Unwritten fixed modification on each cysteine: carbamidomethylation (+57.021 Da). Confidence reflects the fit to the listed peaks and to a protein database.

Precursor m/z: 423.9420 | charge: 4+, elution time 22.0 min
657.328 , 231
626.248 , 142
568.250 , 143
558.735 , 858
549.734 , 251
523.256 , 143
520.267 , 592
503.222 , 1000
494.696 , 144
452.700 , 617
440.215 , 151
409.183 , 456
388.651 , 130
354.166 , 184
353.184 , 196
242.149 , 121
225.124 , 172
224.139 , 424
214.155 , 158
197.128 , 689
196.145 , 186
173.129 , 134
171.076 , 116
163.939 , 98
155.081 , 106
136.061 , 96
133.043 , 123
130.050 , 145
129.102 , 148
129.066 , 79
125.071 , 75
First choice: QIESTETSCHGCRK, 0.90
PTMs: only the fixed ones | Calculated mass: 1691.7356 Da | Bond coverage: 6 of 13 | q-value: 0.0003 | Protein: E3 ubiquitin-protein ligase RNF114 (RNF114, Q9Y508) | Protein positions: 83-96 | Precursor neutral mass: 1691.739 Da | Residues whose order the peaks leave open: Q1-I2, E3-E6, G11-K14
Peak identities: {"y8++": 503.222, "y9-H2O++": 558.735, "y7++": 452.700, "y4+": 520.267, "y6++": 409.183, "b2-H2O+": 224.139, "y5+": 657.328, "b3-H2O+": 353.184, "b3-NH3+": 354.166, "b2-NH3+": 225.124, "a2+": 214.155, "b4-H2O+": 440.215, "y1-H2O+": 129.102, "immonium C(cam)": 133.043, "b2+": 242.149}

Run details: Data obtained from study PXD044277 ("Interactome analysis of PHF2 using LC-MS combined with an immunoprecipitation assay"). The specimen is from Homo sapiens. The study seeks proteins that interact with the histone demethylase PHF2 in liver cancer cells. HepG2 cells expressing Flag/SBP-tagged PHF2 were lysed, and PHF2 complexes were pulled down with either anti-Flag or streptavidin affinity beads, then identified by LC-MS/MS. Conditions of this sample: strain: HepG2; material: cells; genotype: overexpression of Flag/SBP-tagged PHF2; extract: streptavidin affinity pull-down; treatment: bait: Flag/SBP-PHF2. Protease: trypsin. These are HCD spectra acquired on Q Exactive.